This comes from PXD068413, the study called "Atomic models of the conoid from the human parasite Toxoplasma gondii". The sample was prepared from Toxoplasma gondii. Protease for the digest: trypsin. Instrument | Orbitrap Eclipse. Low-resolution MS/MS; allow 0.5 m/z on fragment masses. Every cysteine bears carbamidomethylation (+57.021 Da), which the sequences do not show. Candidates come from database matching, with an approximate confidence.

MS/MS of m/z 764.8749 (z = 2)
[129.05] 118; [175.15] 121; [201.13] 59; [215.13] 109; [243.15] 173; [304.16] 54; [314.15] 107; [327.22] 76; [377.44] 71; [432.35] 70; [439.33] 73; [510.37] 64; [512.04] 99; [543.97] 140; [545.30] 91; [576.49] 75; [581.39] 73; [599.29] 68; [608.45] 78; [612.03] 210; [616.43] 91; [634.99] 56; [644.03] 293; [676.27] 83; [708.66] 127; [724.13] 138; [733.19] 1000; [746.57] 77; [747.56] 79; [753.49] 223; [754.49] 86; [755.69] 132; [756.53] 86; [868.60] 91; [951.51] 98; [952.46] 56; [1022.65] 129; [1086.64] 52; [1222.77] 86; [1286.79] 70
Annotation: 175.15: y1; 304.16: y2; 432.35: y3; 545.30: y4; 616.43: y5; 753.49: y6; 377.44: y6^2; 868.60: y7; 1086.64: y9; 543.97: y9^2; 608.45: y10^2; 1286.79: y11; 644.03: y11^2; 708.66: y12^2; 243.15: b2; 314.15: b3; 634.99: y11-H2O^2; 215.13: a2; 755.69: precursor-H2O^2; 754.49: y6 M+1
Putative peptide: LEAEAM[Oxidation]DHALKER (0.99)
PTMs: oxidation on M6; Chemical formula: C63H105N19O23S; Backbone bonds with an ion: 11 of 12; Residues the ladder does not order: A5-M6